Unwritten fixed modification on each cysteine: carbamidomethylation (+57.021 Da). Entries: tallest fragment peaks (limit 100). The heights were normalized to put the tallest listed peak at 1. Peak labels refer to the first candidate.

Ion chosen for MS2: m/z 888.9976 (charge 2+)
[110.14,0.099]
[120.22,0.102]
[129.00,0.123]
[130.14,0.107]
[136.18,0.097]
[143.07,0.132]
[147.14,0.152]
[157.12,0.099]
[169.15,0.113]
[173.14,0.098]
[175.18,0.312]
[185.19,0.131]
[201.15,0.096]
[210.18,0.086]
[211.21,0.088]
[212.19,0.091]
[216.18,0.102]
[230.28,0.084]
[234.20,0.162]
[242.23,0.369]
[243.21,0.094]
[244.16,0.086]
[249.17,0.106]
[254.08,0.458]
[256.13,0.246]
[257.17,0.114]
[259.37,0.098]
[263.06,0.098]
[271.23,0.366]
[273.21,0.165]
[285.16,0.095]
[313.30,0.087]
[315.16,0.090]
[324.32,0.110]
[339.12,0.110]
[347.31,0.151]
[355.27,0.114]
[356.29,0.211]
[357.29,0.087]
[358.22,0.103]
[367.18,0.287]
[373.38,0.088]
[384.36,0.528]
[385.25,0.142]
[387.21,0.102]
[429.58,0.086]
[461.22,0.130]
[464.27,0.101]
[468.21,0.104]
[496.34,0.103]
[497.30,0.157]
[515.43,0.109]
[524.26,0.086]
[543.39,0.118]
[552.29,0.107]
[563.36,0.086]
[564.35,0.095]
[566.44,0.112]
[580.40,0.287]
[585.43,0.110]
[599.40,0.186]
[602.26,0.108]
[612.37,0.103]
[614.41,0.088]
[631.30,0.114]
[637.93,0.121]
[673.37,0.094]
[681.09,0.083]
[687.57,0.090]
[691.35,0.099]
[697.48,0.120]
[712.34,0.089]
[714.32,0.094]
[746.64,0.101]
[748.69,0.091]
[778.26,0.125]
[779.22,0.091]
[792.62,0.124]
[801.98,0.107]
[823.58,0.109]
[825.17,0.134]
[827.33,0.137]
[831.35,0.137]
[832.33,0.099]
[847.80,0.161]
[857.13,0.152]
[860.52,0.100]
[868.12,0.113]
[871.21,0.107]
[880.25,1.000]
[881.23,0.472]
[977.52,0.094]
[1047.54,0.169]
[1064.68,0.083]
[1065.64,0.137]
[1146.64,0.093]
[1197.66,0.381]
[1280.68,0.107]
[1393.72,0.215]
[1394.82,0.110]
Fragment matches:
m/z 175.18: y1 +R
m/z 631.30: y6
m/z 1197.66: y12
m/z 599.40: y12++
m/z 1393.72: y14 +PV
m/z 697.48: y14++
m/z 271.23: b2 +NR
m/z 384.36: b3 +L
m/z 580.40: b5 +PV
m/z 1047.54: b10
m/z 1146.64: b11 +V
m/z 157.12: y1-H2O
m/z 387.21: y3-NH3
m/z 614.41: y6-NH3
m/z 254.08: b2-NH3
m/z 367.18: b3-NH3
m/z 464.27: b4-NH3
m/z 563.36: b5-NH3
m/z 356.29: a3
m/z 880.25: parent-H2O++
m/z 385.25: b3 M+1
m/z 1394.82: y14 M+1
Plausible peptides:
* NRLPVPAPMAVGAVQTR, 0.99
Modified residues: none | Chemical formula: C77H133N25O21S | Matched intensity: 37% | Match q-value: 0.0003 | Neutral mass: 1775.981 Da

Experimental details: Conditions of this sample: organism: Salmonella enterica serovar Typhimurium; material: cells; medium: M9CA medium with glucose. Protein cleavage by trypsin. These spectra were measured on Orbitrap Fusion Lumos. MS2 resolution: low (0.5 m/z tolerance).